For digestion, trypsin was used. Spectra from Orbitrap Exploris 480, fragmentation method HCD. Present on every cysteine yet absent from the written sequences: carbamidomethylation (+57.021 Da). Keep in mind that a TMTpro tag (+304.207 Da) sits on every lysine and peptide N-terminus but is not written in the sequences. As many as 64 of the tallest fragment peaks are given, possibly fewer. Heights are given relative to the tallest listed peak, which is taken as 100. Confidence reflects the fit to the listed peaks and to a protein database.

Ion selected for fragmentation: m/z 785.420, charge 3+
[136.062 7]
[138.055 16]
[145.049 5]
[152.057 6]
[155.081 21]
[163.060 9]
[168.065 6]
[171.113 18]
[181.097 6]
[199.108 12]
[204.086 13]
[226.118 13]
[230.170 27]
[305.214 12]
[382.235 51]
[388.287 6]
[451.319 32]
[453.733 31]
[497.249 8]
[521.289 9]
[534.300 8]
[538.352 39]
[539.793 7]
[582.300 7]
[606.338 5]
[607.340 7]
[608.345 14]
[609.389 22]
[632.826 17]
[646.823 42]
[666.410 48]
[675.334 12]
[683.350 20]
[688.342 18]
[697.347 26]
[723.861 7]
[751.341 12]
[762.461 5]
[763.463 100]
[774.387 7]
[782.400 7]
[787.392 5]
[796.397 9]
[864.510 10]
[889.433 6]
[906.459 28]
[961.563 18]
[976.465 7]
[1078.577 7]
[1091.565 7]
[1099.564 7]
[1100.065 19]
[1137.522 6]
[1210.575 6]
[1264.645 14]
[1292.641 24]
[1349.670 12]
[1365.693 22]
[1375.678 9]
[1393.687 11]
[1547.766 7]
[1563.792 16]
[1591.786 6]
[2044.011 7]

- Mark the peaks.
  internal PG (155.081), internal IG (171.113), internal TP-H2O (181.097), internal TP (199.108), internal PGA (226.118), cleaved tag (305.214), y5²⁺ (382.235), y1 (451.319), b6²⁺ (453.733), b7²⁺ (497.249), b2 (521.289), y2 (538.352), b9²⁺ (582.300), y3 (609.389), b10²⁺ (646.823), y4 (666.410), b11-H2O²⁺ (688.342), b11²⁺ (697.347), y5 (763.463), b13-H2O²⁺ (787.392), b13²⁺ (796.397), y6 (864.510), b6-NH3 (889.433), b6 (906.459), y7 (961.563), b7-NH3 (976.465), a10 (1264.645), b10 (1292.641), a11 (1365.693), b11-H2O (1375.678), b11 (1393.687), a13 (1563.792), b13 (1591.786)

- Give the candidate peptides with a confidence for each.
  1. TDRGGDSIGETPTPGASK, 0.99

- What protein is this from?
  Splicing factor 3B subunit 1 (SF3B1, O75533), residues 316 to 333.

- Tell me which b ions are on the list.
  b2, b6, b7, b9, b10, b11 and b13.